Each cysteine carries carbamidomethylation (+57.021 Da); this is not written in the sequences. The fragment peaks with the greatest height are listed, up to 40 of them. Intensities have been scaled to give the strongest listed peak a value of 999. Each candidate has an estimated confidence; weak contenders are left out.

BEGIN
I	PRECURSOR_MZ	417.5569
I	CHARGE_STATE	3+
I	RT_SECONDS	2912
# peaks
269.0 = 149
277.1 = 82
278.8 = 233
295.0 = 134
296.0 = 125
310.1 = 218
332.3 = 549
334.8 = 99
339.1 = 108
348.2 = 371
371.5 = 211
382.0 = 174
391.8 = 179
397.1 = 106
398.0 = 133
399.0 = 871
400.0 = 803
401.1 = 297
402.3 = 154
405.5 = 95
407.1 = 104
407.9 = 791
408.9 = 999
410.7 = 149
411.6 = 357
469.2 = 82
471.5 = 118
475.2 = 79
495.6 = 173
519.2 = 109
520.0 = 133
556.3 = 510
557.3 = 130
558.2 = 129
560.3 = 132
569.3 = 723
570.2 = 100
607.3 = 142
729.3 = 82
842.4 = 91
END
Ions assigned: 310.1 [y2 +YK], 408.9 [y3 +V], 556.3 [y4 +F], 278.8 [y4++], 391.8 [y6++ +PE], 495.6 [y8++ +HA], 569.3 [y9++ +F], 398.0 [b3 +LFH], 469.2 [b4 +A], 348.2 [b6++ +PE], 842.4 [b7 +F], 471.5 [b8++ +V], 339.1 [b6-H2O++], 411.6 [prec-H2O+++], 557.3 [y4 iso1]
Leading candidate: LFHAPEFVYK [confident]
Modified residues: none
Formula: C63H87N13O14
Monoisotopic mass: 1249.6495 Da
Mass error: -0.5 ppm
Matched intensity: 43%
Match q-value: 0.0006
Observed mass: 1249.649 Da
Order not fixed by the main ion series: P5-E6, Y9-K10

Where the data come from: The proteins had been digested by trypsin. Precursor fragmentation: CID. Fragment m/z values are accurate only to about 0.5.